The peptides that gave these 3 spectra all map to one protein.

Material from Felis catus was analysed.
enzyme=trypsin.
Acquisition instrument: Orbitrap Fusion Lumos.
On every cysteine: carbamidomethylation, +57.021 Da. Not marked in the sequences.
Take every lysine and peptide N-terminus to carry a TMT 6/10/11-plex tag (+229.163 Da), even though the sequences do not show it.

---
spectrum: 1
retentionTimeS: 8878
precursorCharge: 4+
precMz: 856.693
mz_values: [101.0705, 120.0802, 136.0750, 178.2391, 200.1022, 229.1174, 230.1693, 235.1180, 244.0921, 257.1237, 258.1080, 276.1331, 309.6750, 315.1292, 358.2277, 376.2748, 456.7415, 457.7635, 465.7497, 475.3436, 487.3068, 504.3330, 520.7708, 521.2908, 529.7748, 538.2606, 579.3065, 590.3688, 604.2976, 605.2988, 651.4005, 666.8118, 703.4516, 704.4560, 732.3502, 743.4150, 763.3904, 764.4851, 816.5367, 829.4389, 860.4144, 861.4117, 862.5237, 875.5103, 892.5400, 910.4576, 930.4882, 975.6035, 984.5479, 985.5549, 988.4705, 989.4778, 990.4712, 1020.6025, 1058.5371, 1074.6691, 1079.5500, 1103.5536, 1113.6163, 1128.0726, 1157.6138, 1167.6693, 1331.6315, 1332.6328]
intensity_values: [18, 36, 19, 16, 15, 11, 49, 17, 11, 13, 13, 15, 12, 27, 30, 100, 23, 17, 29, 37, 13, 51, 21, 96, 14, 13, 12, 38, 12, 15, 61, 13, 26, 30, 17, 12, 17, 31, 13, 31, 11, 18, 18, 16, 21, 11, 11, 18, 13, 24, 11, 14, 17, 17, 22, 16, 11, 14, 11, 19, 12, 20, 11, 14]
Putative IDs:
* QYPPNTQVEVQNDGAESAVFQQLFQK - 0.99
Ions assigned: {"376.2748": "y1", "521.2908": "b2", "651.4005": "y3", "504.3330": "y2", "230.1693": "tag ion", "120.0802": "immonium F", "829.4389": "b5", "764.4851": "y4", "358.2277": "b1", "1058.5371": "b7", "892.5400": "y5", "1167.6693": "y7", "136.0750": "immonium Y", "101.0705": "immonium Q", "1020.6025": "y6", "875.5103": "y5-NH3", "276.1331": "FQ internal", "258.1080": "GAE internal", "538.2606": "PPNTQ internal", "487.3068": "y2-NH3", "257.1237": "QQ internal", "1157.6138": "b8", "930.4882": "b6", "244.0921": "DGA internal", "229.1174": "VE internal"}
Probable co-eluting peptide: DQMQQQLNDYEQLLDVK, 3+, precursor 856.11. Ions: y2 475.3436, y3 590.3688, b3 604.2976, y4 703.4516, b4 732.3502, y5 816.5367, b5 860.4144, b6 988.4705

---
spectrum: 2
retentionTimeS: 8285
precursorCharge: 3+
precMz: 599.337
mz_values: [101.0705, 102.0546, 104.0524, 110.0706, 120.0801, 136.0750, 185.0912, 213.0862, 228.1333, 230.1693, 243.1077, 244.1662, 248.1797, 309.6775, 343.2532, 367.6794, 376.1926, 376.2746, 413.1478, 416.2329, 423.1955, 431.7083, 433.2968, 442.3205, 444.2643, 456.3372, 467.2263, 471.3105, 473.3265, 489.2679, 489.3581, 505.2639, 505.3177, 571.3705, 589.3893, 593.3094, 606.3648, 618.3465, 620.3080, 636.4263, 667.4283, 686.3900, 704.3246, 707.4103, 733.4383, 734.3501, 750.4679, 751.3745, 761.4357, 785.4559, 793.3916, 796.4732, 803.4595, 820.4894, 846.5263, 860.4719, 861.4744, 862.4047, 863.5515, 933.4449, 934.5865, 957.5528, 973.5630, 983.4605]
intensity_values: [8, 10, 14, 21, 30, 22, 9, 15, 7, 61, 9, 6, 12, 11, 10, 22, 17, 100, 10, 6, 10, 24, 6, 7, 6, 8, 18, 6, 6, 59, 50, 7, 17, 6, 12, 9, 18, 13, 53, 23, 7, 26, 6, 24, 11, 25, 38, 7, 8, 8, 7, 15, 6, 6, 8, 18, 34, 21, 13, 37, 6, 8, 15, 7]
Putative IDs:
* MGAMNQALNFIK - 0.99
Ions assigned: {"376.2746": "y1", "230.1693": "tag ion", "489.2679": "b3", "620.3080": "b4", "489.3581": "y2", "750.4679": "y4", "933.4449": "b7", "120.0801": "immonium F", "734.3501": "b5", "636.4263": "y3", "862.4047": "b6", "104.0524": "immonium M", "863.5515": "y5", "733.4383": "y4-NH3", "243.1077": "NQ internal", "846.5263": "y5-NH3", "101.0705": "immonium Q", "228.1333": "LN internal", "934.5865": "y6"}
Probable co-eluting peptide: M[Oxidation]QLLEIITTEK, 3+, precursor 598.35. Ions: b2 505.2639, y2 505.3177, y3 606.3648, b3 618.3465, y4 707.4103, y5 820.4894, b5 860.4719

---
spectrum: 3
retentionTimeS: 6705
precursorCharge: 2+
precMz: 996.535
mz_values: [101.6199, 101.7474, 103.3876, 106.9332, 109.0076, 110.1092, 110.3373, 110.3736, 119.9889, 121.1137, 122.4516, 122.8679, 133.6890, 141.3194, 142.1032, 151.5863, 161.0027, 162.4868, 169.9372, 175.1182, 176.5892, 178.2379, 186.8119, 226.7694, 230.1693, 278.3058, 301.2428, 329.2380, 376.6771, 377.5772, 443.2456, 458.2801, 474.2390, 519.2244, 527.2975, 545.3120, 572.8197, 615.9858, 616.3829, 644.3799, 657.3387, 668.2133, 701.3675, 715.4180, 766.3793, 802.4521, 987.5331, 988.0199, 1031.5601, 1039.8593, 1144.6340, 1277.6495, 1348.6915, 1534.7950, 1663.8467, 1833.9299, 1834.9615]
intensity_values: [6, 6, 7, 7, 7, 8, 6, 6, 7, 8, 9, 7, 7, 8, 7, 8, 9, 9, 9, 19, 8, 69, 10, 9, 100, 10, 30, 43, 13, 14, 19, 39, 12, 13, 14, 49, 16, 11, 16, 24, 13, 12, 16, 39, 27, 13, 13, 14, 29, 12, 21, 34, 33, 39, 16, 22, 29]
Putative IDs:
* VESVASTQLFQVQGNR - 0.99
Ions assigned: {"230.1693": "tag ion", "545.3120": "b3", "329.2380": "b1", "458.2801": "b2", "715.4180": "b5", "1534.7950": "y14", "1277.6495": "y11", "1348.6915": "y12", "301.2428": "a1", "1031.5601": "b8", "644.3799": "b4", "1144.6340": "b9", "175.1182": "y1", "1663.8467": "y15", "616.3829": "a4", "701.3675": "y6", "988.0199": "p-NH3^2+", "527.2975": "b3-H2O", "987.5331": "p-H2O^2+", "802.4521": "b6", "474.2390": "y4"}

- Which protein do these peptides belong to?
  Villin-1 (VIL1, A0ABI7YPH3).

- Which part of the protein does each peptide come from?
  MGAMNQALNFIK (309-320), QYPPNTQVEVQNDGAESAVFQQLFQK (323-348), VESVASTQLFQVQGNR (509-524).

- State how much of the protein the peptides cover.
  Together they cover 54 out of 827 residues (7%).